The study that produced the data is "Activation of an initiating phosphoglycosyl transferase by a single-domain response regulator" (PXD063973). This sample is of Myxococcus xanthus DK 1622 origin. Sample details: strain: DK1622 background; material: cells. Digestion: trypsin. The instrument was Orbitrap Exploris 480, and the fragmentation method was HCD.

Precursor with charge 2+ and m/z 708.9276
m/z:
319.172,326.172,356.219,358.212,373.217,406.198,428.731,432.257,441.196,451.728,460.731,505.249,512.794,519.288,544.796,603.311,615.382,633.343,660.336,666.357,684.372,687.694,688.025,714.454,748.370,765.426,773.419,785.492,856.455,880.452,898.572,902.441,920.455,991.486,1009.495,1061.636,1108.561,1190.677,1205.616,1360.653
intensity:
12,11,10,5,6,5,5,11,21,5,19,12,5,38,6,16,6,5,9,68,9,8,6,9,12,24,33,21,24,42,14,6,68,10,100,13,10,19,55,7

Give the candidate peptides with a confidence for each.
1) ILEYLAVQQLVK: 99%

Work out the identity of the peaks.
[(356.22, "b3"), (519.29, "b4"), (615.38, "y5"), (714.45, "y6"), (785.49, "y7"), (898.57, "y8"), (1061.64, "y9"), (1190.68, "y10")]

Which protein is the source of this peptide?
Lon protease 1 (lon1, P36773), residues 346 to 357; number of other genes with the same peptide: 1.

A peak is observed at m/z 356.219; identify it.
Identity of m/z 356.219: b3 - the first 3 residues (ILE), charge 1+.

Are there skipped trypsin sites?
No site was missed.

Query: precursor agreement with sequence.
Using the theoretical m/z of 708.9267, one obtains an error of +1.3 ppm.